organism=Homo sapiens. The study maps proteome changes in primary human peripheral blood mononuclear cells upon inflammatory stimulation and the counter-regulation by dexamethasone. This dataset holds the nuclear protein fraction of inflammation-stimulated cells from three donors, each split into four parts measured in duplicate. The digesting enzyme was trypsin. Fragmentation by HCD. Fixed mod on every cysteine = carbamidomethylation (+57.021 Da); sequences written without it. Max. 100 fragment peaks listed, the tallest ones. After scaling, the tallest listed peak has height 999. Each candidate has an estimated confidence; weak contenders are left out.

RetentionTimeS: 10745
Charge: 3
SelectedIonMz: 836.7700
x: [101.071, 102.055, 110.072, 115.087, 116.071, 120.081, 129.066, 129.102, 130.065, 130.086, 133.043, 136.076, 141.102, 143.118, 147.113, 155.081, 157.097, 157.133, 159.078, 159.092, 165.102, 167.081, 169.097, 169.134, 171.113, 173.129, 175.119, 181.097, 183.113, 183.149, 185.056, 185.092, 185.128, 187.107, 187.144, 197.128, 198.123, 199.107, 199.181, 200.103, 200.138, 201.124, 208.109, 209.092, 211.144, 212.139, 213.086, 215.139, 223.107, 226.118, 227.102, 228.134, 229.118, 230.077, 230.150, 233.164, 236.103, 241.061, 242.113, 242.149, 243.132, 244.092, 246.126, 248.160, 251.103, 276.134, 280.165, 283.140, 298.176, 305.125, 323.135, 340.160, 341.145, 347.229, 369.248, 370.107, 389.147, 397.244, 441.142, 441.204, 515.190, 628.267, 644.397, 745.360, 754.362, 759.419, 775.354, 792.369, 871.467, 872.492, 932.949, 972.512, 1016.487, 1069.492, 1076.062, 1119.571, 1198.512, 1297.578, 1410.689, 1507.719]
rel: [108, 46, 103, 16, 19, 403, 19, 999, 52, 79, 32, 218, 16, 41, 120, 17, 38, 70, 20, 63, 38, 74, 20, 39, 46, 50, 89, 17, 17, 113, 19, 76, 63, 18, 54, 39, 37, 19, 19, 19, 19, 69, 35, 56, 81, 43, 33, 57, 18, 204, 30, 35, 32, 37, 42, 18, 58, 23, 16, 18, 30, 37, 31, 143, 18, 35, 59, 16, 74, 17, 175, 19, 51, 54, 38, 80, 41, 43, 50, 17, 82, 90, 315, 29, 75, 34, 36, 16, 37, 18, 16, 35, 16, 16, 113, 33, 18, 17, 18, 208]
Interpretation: DNKPLVERFETFCLDPSLVTK
P(correct): 0.90
Next best: none found
Elemental formula: C112H178N28O35S
Explained intensity: 42%
Protein: Signal recognition particle subunit SRP68 (SRP68, Q9UHB9)
Peak labels: 102.055 = imm. E | 116.071 = y2-17^2+ | 120.081 = imm. F | 129.102 = y1-18 | 130.086 = y1-17 | 133.043 = imm. C(cam) | 147.113 = y1 | 230.077 = b2 | 230.150 = y2-18 | 248.160 = y2 | 280.165 = internal PSL-18 | 298.176 = internal PSL | 340.160 = b3-18 | 341.145 = b3-17 | 347.229 = y3 | 389.147 = internal CLD | 397.244 = internal PSLV | 644.397 = y6 | 759.419 = y7 | 932.949 = b15^2+ | 1076.062 = y18^2+